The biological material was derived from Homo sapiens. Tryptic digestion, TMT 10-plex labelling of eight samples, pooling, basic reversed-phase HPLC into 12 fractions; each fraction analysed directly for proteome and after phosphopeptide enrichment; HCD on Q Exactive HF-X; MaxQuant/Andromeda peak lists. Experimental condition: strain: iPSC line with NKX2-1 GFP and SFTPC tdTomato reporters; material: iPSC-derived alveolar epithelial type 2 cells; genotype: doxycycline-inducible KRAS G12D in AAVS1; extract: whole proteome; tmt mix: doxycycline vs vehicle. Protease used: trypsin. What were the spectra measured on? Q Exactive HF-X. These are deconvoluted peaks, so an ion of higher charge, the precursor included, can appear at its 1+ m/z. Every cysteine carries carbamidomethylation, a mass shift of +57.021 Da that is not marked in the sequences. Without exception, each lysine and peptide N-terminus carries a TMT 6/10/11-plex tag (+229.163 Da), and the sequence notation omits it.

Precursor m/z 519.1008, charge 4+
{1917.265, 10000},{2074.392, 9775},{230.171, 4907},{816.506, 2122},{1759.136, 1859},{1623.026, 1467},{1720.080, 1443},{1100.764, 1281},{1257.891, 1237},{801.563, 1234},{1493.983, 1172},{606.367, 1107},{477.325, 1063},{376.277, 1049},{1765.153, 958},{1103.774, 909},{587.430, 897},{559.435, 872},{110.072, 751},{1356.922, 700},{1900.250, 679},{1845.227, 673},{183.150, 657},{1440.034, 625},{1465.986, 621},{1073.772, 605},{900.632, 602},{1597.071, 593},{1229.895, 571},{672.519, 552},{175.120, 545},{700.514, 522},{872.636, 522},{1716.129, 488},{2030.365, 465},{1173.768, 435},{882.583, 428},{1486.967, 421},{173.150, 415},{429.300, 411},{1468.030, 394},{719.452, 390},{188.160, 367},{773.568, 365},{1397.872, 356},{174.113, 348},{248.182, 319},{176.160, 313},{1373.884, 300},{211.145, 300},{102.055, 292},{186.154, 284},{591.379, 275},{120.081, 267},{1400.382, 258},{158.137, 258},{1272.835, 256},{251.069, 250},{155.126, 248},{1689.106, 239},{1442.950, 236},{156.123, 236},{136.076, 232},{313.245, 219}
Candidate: KLTVKPIETK
Est. probability: 0.99
Formula: C85[13C]16H177N17[15N]4O23
Calculated mass: 2072.3744 Da
Taxon: Homo sapiens
Neutral mass: 2072.374 Da
Residues whose order the peaks leave open: none
Ion assignments: immonium E at 102.055, tag ion at 230.171, y1 at 376.277, y2 at 477.325, a1 at 559.435, b1 at 587.430, y3 at 606.367, a2 at 672.519, b2 at 700.514, y4 at 719.452, a3 at 773.568, b3 at 801.563, y5 at 816.506, a4 at 872.636, b4 at 900.632, y6 at 1173.768, a5 at 1229.895, b5 at 1257.891, y7 at 1272.835, y8 at 1373.884, a7 at 1440.034, b7 at 1468.030, y9 at 1486.967, b8 at 1597.071